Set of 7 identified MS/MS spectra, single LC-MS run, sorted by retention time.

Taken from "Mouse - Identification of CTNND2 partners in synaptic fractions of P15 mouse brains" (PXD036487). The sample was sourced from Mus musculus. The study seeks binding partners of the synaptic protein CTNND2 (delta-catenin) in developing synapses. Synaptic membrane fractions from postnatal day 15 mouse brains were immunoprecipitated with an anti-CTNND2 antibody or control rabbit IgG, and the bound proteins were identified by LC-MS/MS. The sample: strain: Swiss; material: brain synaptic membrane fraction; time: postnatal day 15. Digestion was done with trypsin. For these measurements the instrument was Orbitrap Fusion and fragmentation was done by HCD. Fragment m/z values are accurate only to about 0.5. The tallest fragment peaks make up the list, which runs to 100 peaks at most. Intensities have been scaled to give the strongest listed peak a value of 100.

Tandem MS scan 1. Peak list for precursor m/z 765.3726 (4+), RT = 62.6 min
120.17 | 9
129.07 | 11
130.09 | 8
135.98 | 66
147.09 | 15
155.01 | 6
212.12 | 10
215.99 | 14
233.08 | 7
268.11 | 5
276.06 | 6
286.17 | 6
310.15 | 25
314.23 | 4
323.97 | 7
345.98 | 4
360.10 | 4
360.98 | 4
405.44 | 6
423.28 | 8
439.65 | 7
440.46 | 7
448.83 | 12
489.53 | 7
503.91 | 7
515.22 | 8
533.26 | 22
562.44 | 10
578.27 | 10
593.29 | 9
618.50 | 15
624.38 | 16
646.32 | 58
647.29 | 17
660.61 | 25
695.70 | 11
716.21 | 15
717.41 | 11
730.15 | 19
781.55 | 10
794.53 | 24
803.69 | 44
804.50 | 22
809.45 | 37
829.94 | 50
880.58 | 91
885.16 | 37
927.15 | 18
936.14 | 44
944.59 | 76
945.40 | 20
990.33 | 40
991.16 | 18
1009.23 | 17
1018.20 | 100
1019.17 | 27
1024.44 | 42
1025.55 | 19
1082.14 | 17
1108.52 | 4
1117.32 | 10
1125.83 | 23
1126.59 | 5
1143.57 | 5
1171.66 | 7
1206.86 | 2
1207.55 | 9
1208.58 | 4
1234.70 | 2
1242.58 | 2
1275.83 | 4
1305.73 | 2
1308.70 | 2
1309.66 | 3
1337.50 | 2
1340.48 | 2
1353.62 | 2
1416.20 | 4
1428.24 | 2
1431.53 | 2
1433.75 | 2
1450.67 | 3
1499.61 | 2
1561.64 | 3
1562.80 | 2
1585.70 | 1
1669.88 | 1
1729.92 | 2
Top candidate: RSTSTLYSQFQTAESENRSYEGILYK
How sure: 99%
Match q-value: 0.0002 | Protein: Myotubularin-related protein 5 (Sbf1, Q6ZPE2) | Precursor neutral mass: 3057.461 Da | Order not fixed by the main ion series: R1-T5, S15-E16, N17-E21, G22-I23
Fragment annotation: Imm-F = 120.17 | a1 or y1-H2O = 129.07 | Imm-Y = 135.98 | y1 = 147.09 | y3 2+ = 212.12 | y2 = 310.15 | y3 = 423.28 | b8 2+ = 448.83 | b5-H2O = 515.22 | b5 = 533.26 | y5 = 593.29 | b6 = 646.32 | b6 isotope = 647.29 | y12 2+ = 730.15 | y13 2+ = 794.53 | b7 = 809.45 | y14 2+ = 829.94 | y15 2+ = 880.58 | y16 2+ = 944.59 | y17 2+ = 1018.20 | b9 = 1024.44 | b9 isotope = 1025.55 | y18 2+ = 1082.14 | y19 2+ = 1125.83 | a10 = 1143.57 | b10 = 1171.66 | y20 2+ = 1207.55 | y10 = 1242.58 | b23-H2O 2+ = 1309.66 | y11-H2O = 1353.62

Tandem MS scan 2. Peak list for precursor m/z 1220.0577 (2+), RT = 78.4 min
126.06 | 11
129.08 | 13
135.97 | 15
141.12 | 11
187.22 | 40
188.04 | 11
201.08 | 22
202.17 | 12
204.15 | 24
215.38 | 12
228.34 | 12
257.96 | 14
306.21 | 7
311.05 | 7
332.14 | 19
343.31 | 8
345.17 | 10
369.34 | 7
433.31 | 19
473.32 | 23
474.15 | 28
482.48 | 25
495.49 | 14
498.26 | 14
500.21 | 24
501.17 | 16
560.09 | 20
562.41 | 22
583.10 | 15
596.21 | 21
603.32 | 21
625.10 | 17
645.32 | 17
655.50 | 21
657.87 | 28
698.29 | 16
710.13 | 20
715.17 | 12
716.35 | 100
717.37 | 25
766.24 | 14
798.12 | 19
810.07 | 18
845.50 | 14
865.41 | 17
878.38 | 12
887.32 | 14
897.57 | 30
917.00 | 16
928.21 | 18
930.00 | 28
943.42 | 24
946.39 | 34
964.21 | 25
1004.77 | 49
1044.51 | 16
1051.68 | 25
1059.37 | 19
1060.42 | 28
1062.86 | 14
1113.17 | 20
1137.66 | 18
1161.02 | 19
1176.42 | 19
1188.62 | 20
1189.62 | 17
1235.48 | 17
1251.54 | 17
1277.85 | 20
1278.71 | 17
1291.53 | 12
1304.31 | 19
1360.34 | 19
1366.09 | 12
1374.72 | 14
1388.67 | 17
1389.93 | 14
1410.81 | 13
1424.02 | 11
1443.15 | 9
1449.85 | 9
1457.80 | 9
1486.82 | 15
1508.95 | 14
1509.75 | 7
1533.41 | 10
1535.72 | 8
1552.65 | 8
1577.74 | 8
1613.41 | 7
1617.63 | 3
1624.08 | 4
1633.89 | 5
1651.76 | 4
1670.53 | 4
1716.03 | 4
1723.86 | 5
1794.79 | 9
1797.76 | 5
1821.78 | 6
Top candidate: TDKEEIPFVETVSVNDDNTSEA
How sure: 99%
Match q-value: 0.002 | Protein: Nuclear receptor-interacting protein 3 (Nrip3, Q9JJR9) | Precursor neutral mass: 2438.101 Da | Order not fixed by the main ion series: T1-K3, P7-V9, T11-V12, N15-T19, S20-A22
Fragment annotation: y2-H2O = 201.08 | y3 = 306.21 | b3 = 345.17 | b4 = 474.15 | b5 = 603.32 | b6-H2O = 698.29 | b6 = 716.35 | b6 isotope = 717.37 | y8 = 865.41 | b8-NH3 = 943.42 | y9-H2O = 946.39 | y9 = 964.21 | y10 = 1051.68 | b9 = 1059.37 | b10 = 1188.62 | b10 isotope = 1189.62 | y12 = 1251.54 | b12 = 1388.67 | b13-H2O = 1457.80 | y16 = 1723.86

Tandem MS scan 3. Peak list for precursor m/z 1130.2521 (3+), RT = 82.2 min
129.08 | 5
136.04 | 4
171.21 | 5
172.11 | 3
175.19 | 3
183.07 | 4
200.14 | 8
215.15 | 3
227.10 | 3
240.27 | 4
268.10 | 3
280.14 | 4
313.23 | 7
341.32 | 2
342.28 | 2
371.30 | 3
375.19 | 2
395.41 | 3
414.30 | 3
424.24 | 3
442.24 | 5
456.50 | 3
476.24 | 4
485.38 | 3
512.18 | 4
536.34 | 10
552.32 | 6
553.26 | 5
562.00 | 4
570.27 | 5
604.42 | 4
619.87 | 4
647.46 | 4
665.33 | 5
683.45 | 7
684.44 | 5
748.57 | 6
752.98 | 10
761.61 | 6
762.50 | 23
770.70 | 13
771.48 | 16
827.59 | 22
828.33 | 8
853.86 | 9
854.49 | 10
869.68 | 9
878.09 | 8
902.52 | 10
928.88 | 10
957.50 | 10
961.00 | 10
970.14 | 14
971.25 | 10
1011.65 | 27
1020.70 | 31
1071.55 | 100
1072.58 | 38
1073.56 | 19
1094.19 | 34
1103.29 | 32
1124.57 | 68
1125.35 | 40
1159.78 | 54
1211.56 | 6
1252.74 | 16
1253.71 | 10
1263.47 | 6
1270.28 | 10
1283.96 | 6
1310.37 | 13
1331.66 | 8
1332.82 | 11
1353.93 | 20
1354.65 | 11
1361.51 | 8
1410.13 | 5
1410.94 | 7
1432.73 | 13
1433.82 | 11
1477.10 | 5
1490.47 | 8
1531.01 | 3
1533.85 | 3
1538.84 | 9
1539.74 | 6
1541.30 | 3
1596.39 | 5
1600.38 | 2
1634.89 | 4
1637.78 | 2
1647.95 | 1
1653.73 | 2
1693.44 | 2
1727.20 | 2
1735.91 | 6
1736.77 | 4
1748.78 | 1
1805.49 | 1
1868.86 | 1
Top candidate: QALEQISDFRNTHITTTTFIPEQIQTLSR
How sure: 99%
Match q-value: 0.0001 | Protein: Glutamate receptor ionotropic, delta-2 (Grid2, Q61625) | Precursor neutral mass: 3387.734 Da | Order not fixed by the main ion series: Q1-A2, F9-I14, P21-I24, L27-S28
Fragment annotation: y1 = 175.19 | b2-NH3 = 183.07 | b2 = 200.14 | b3 = 313.23 | y3 = 375.19 | b4-H2O = 424.24 | b4 = 442.24 | y4 = 476.24 | y9 2+ = 536.34 | b5 = 570.27 | y5 = 604.42 | b6-H2O = 665.33 | b6 = 683.45 | b13 2+ or b7 = 770.70 | b14 2+ = 827.59 | y7-NH3 = 828.33 | b15 2+ = 878.09 | b16 2+ = 928.88 | y8-NH3 = 957.50 | b17-H2O 2+ = 970.14 | b18-H2O 2+ = 1020.70 | y9 = 1071.55 | y9 isotope = 1072.58 | b19-H2O 2+ = 1094.19 | b19 2+ = 1103.29 | parent-H2O 3+ = 1124.57 | b20 2+ = 1159.78 | y21 2+ = 1252.74 | y22 2+ = 1310.37 | y11 = 1331.66 | y23 2+ = 1353.93 | y24 2+ = 1410.13 | y12 = 1432.73 | y12 isotope = 1433.82 | y13 = 1533.85 | y26 2+ = 1538.84 | y14 = 1634.89 | b14 = 1653.73 | y15 = 1735.91 | y15 isotope = 1736.77

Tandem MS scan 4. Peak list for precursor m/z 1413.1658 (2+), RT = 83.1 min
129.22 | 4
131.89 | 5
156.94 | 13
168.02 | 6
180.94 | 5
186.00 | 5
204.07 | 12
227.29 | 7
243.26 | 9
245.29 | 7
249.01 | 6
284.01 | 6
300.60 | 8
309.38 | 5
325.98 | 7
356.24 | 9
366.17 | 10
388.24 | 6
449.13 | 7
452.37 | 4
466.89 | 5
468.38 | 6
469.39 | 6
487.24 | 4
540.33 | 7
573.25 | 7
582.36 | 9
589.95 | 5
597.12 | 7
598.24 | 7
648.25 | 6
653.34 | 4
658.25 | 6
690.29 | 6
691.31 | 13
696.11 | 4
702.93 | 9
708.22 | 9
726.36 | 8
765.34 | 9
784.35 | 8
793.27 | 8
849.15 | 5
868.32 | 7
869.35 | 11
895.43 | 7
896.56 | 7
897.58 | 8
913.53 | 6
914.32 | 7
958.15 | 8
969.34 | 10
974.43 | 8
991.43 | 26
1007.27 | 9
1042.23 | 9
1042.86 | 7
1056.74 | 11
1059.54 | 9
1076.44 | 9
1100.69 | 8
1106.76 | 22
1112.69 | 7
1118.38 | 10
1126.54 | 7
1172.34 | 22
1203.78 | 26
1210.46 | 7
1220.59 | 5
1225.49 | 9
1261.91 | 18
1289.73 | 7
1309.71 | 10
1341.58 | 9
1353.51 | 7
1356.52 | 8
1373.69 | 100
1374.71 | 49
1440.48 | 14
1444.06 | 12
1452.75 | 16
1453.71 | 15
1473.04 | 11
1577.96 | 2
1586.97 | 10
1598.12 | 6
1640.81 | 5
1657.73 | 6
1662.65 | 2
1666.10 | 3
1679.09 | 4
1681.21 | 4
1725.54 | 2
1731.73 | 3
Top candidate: LLNQEEGEYYNVPVADADNCSLLQK
How sure: 99%
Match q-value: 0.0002 | Protein: Protein kinase C gamma type (Prkcg, P63318) | Precursor neutral mass: 2824.317 Da | Order not fixed by the main ion series: N3-Q4, E5-G7, P13-A15, A17-N19, C20-L22, L23-K25
Fragment annotation: y1-H2O = 129.22 | b2 = 227.29 | y3 = 388.24 | b4-NH3 = 452.37 | b4 = 469.39 | y6 = 691.31 | b7 = 784.35 | b8-H2O = 895.43 | b8-NH3 = 896.56 | b8 = 913.53 | y9-NH3 = 974.43 | y9 = 991.43 | b9-NH3 = 1059.54 | b9 = 1076.44 | y10 = 1106.76 | b11 = 1353.51 | y24 2+ or y13-NH3 = 1356.52 | y13 = 1373.69 | y13 isotope = 1374.71 | b12 = 1452.75 | b12 isotope = 1453.71 | y15 = 1586.97 | y16-H2O = 1731.73

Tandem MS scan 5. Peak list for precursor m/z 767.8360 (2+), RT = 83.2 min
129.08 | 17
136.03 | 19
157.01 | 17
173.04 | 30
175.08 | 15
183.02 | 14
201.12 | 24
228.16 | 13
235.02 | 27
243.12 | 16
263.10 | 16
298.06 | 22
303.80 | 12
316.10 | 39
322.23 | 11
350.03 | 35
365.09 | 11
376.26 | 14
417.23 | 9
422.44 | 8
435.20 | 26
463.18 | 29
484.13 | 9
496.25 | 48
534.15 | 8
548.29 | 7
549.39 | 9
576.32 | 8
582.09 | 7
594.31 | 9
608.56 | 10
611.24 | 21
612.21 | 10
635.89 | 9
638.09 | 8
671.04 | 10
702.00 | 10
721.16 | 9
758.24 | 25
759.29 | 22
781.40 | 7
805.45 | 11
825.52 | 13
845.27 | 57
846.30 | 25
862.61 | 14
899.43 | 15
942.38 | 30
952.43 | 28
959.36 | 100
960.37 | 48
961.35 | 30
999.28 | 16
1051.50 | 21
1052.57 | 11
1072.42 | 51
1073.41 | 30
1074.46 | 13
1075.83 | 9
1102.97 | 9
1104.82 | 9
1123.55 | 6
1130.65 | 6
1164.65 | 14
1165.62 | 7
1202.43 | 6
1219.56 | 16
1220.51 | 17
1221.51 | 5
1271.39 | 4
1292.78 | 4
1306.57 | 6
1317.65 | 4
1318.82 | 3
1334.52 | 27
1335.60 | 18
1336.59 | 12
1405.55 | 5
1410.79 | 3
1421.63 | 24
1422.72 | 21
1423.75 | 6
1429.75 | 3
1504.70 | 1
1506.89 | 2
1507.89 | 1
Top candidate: ISDFLNSFDMSCR
How sure: 99%
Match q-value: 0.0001 | Protein: Protein BRICK1 (Brk1, Q91VR8) | Precursor neutral mass: 1533.657 Da | Order not fixed by the main ion series: S11-C12
Fragment annotation: y1-H2O = 157.01 | a2 = 173.04 | y1 = 175.08 | b2-H2O = 183.02 | b2 = 201.12 | b3-H2O = 298.06 | b3 = 316.10 | y3 = 365.09 | a4 = 435.20 | b4 = 463.18 | y4 = 496.25 | a5 = 548.29 | b5 = 576.32 | y5 = 611.24 | y5 isotope = 612.21 | y6 = 758.24 | y7 = 845.27 | y7 isotope = 846.30 | y8 = 959.36 | y8 isotope = 960.37 | y9 = 1072.42 | y9 isotope = 1073.41 | y10-NH3 = 1202.43 | y10 = 1219.56 | y11-NH3 = 1317.65 | y11-NH3 isotope = 1318.82 | y11 = 1334.52 | y11 isotope = 1335.60 | y12 = 1421.63 | y12 isotope = 1422.72

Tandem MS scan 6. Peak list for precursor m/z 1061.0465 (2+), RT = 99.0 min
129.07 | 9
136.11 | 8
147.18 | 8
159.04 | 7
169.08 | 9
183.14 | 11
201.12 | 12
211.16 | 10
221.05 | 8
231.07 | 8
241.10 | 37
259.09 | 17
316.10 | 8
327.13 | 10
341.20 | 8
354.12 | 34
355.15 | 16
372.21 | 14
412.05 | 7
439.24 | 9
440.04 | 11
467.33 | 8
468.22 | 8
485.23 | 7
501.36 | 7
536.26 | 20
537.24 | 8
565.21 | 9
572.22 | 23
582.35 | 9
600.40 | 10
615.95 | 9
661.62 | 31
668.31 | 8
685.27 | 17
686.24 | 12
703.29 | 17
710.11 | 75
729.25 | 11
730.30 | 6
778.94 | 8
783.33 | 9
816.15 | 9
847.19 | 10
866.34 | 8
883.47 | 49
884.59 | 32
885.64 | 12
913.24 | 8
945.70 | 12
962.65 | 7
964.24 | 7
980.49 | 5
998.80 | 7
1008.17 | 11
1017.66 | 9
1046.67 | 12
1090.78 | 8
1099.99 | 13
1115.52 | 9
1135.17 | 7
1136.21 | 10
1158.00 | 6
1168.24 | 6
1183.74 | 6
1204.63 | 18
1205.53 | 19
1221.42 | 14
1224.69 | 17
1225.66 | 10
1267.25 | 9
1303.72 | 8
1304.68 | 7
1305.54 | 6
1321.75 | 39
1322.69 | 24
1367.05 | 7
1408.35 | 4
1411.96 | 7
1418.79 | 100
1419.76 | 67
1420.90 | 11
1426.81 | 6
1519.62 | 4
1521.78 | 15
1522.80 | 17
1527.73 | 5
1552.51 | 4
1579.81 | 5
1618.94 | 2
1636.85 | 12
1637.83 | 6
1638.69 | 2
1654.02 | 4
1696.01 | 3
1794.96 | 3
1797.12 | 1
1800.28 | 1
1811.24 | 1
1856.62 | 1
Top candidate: NGSLLDCPPPEDPTIAQLLK
How sure: 99%
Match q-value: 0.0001 | Protein: Phosphoinositide 3-kinase regulatory subunit 4 (Pik3r4, Q8VD65) | Precursor neutral mass: 2120.078 Da | Order not fixed by the main ion series: N1-S3, P10-D12, P13-A16, Q17-L19
Fragment annotation: y1-H2O = 129.07 | y1 = 147.18 | a3 = 231.07 | b3-H2O = 241.10 | b3 = 259.09 | b4-H2O = 354.12 | b4 = 372.21 | b5-H2O = 467.33 | b5 = 485.23 | y4 = 501.36 | y5 or a6 = 572.22 | b6-H2O = 582.35 | b6 = 600.40 | y12 2+ = 661.62 | b7-H2O = 685.27 | b7 = 703.29 | y13 2+ = 710.11 | b8-NH3 = 783.33 | y8 = 883.47 | y8 isotope = 884.59 | y9-H2O = 980.49 | b12-NH3 = 1221.42 | y11 = 1224.69 | y11 isotope = 1225.66 | y12-H2O = 1303.72 | y12 = 1321.75 | y12 isotope = 1322.69 | y13 = 1418.79 | y13 isotope = 1419.76 | y14 = 1521.78 | y14 isotope = 1522.80 | y15-H2O = 1618.94 | y15 = 1636.85 | y15 isotope = 1637.83

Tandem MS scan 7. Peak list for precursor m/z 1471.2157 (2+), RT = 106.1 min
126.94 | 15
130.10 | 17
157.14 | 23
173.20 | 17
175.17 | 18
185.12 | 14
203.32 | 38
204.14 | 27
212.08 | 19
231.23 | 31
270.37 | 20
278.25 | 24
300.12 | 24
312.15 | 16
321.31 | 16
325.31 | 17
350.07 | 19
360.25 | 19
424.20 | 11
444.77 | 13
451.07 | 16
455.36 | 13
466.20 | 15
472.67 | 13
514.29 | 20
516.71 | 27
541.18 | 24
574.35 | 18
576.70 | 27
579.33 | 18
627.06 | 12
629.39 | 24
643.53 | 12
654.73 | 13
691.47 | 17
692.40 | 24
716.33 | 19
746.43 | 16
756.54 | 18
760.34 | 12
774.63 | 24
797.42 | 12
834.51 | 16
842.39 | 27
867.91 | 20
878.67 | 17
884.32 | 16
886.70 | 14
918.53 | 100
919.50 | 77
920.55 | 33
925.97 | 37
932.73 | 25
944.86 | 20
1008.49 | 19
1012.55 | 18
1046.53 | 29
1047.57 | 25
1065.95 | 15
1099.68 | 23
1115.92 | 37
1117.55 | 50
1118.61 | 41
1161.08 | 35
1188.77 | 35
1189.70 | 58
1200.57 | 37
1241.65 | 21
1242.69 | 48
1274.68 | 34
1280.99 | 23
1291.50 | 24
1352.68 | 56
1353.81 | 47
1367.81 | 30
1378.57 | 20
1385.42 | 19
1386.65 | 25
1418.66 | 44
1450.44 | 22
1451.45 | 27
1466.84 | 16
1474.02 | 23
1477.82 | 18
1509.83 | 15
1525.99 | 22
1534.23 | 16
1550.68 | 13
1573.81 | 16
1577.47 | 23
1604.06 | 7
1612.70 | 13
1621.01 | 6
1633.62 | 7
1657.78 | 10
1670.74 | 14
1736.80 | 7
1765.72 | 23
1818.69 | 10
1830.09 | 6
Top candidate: MVVEPSLQDDSEFLYAAQPELLQYR
How sure: 99%
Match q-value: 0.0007 | Protein: Neuroblastoma amplified sequence (Nbas, E9Q411) | Precursor neutral mass: 2940.417 Da | Order not fixed by the main ion series: M1-V2, V3-S6, D9-F13, L14-Y15, P19-E20, Q23-Y24
Fragment annotation: y1-H2O = 157.14 | y1 = 175.17 | a2 = 203.32 | b2 = 231.23 | b3-H2O = 312.15 | y3 = 466.20 | y4 = 579.33 | b6 = 643.53 | y5 = 692.40 | b7 = 756.54 | b8 = 884.32 | y7 = 918.53 | y8 = 1046.53 | y9-H2O = 1099.68 | y9 = 1117.55 | y9 isotope = 1118.61 | y10 = 1188.77 | b13 = 1477.82 | b14-NH3 = 1573.81 | b15-NH3 = 1736.80